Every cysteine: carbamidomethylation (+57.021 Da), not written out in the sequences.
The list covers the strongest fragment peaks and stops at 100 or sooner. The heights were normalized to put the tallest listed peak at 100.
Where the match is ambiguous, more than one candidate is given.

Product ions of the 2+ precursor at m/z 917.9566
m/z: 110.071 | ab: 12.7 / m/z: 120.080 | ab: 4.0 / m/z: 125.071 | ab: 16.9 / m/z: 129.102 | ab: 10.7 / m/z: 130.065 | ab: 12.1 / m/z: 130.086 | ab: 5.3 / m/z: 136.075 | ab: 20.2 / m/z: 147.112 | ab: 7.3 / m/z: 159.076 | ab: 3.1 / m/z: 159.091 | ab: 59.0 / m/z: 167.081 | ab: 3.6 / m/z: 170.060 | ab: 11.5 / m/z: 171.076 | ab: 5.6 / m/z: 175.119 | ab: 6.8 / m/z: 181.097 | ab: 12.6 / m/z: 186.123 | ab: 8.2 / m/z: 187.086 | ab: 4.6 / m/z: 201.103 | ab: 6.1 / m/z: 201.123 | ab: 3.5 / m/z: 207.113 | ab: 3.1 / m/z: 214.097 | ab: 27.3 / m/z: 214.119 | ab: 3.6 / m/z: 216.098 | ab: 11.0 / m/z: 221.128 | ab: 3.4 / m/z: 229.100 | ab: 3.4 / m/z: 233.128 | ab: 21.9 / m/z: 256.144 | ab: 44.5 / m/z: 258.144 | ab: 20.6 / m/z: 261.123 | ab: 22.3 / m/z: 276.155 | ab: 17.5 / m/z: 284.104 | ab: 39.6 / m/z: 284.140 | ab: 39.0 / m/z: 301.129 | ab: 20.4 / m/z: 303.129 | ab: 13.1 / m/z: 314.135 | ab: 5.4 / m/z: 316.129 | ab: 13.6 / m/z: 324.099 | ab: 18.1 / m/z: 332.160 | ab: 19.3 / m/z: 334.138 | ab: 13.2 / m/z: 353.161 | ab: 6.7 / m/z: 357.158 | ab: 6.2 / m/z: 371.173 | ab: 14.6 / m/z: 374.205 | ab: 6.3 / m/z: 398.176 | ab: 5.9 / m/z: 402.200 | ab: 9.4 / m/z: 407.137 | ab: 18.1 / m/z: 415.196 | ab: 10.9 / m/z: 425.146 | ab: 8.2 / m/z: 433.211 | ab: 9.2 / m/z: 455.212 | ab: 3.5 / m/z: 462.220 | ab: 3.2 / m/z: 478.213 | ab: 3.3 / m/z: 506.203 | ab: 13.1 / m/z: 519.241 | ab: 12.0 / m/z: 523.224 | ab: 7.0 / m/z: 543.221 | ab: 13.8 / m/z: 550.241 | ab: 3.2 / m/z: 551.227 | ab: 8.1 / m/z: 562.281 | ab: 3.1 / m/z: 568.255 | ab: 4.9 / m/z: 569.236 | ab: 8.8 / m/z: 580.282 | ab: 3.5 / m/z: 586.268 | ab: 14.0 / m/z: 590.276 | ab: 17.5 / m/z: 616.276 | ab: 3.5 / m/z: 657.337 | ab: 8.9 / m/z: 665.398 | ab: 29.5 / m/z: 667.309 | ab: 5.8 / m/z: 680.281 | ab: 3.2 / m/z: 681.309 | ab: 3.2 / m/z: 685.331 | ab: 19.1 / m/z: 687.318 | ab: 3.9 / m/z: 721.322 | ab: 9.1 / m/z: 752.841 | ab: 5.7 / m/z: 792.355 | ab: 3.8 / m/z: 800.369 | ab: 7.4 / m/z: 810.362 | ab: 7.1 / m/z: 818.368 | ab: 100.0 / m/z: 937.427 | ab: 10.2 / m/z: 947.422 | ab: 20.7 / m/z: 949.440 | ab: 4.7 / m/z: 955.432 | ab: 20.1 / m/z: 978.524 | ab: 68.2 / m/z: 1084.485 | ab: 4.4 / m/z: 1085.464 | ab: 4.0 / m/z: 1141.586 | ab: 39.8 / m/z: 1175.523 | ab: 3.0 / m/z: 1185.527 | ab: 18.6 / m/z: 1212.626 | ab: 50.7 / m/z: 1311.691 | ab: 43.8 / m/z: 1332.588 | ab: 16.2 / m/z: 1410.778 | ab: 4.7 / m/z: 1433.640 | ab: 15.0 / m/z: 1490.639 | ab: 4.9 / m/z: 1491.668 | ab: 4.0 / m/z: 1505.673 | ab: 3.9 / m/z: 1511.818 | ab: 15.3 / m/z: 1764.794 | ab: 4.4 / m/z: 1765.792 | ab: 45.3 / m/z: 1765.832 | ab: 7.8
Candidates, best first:
1. YCTVVAYPTDLYTIR, probability 99%
Molecular formula: C84H127N19O25S
Theoretical neutral mass: 1833.8971 Da
Precursor error: +0.8 ppm
Matched intensity: 26%
Neutral mass: 1833.899 Da
Residues whose order the peaks leave open: Y1-C2, P8-D10, L11-I14
Assigned peaks:
m/z 136.075: imm(Y)
m/z 175.119: y1
m/z 314.135: int PTD
m/z 324.099: b2
m/z 332.160: int AYP
m/z 407.137: b3-H2O
m/z 425.146: b3
m/z 433.211: int AYPT
m/z 506.203: b4-H2O
m/z 665.398: y5
m/z 978.524: y8
m/z 1141.586: y9
m/z 1212.626: y10
m/z 1311.691: y11
m/z 1511.818: y13

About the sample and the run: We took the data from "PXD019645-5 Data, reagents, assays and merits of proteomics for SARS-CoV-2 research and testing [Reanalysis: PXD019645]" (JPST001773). Protease: trypsin. Run on Orbitrap Fusion Lumos.